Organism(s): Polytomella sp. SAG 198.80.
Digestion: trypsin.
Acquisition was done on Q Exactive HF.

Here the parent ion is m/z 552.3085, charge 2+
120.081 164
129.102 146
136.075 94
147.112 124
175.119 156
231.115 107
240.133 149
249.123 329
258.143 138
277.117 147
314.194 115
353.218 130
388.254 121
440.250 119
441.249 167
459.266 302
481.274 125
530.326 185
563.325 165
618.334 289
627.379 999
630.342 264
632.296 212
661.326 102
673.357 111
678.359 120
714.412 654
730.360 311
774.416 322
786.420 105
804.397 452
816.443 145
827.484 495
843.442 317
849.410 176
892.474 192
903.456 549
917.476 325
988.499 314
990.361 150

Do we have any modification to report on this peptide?
Negative.

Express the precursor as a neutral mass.
Evaluating 2 × (m/z − 1.00728) gives 1102.602 Da.

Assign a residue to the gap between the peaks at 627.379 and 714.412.
The spacing of 87.033 matches serine (S), whose residue mass is 87.032.

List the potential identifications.
EFLSPAALQK (99%)

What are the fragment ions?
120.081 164 imm(F)
129.102 146 y1-H2O
136.075 94 n/a
147.112 124 y1
175.119 156 n/a
231.115 107 n/a
240.133 149 internal PAA
249.123 329 a2
258.143 138 y2-NH3
277.117 147 b2
314.194 115 y6(2+)
353.218 130 internal PAAL
388.254 121 y3
440.250 119 n/a
441.249 167 n/a
459.266 302 n/a
481.274 125 internal PAALQ
530.326 185 y5
563.325 165 n/a
618.334 289 n/a
627.379 999 y6
630.342 264 n/a
632.296 212 n/a
661.326 102 n/a
673.357 111 n/a
678.359 120 n/a
714.412 654 y7
730.360 311 n/a
774.416 322 n/a
786.420 105 n/a
804.397 452 n/a
816.443 145 n/a
827.484 495 n/a
843.442 317 n/a
849.410 176 n/a
892.474 192 n/a
903.456 549 n/a
917.476 325 n/a
988.499 314 n/a
990.361 150 n/a